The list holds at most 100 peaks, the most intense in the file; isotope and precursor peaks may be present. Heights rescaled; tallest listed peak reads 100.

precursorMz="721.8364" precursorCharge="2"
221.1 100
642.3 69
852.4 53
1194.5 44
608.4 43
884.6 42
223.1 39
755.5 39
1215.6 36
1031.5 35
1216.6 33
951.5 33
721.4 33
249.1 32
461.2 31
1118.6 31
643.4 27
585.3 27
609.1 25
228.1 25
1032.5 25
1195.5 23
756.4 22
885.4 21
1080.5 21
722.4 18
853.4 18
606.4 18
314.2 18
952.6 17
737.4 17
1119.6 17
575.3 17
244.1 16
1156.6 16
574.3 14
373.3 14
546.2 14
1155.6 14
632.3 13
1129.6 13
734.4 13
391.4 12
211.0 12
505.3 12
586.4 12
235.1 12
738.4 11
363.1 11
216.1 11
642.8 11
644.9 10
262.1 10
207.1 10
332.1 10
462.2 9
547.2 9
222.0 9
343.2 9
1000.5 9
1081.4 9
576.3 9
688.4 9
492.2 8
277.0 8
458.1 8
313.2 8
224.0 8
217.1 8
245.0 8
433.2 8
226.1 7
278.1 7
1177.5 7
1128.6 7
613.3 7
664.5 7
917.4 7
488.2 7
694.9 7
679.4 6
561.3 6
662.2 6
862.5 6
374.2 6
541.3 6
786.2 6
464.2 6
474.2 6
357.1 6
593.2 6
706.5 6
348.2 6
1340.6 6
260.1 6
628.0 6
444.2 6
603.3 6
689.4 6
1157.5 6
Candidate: TFNEVDMTNLMK (prob. 0.99)
Mods: none
Monoisotopic mass: 1441.6581 Da
Precursor error: +0.1 ppm
Bond coverage: 8 of 11
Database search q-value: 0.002
Neutral mass: 1441.658 Da
Peak assignments: 221.1: a2, 249.1: b2, 260.1: y2-H2O, 363.1: b3, 373.3: y3-H2O, 391.4: y3, 464.2: a4, 474.2: b4-H2O, 488.2: y4-NH3, 492.2: b4, 505.3: y4, 574.3: b5-NH3, 606.4: y5, 688.4: b6-H2O, 737.4: y6, 852.4: y7, 853.4: y7 M+1, 951.5: y8, 952.6: y8 M+1, 1080.5: y9, 1081.4: y9 M+1, 1177.5: y10-NH3, 1194.5: y10, 1195.5: y10 M+1

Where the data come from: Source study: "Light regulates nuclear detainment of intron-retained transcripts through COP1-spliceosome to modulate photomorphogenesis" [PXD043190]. The sample material stems from Arabidopsis thaliana. Sample details: genotype: DCS5 overexpression (YFP tag); treatment: immunoprecipitation bait DCS5 (YFP tag). Digestion was done with trypsin. Setup: Orbitrap Fusion, HCD. MS2 resolution: low (0.5 m/z tolerance).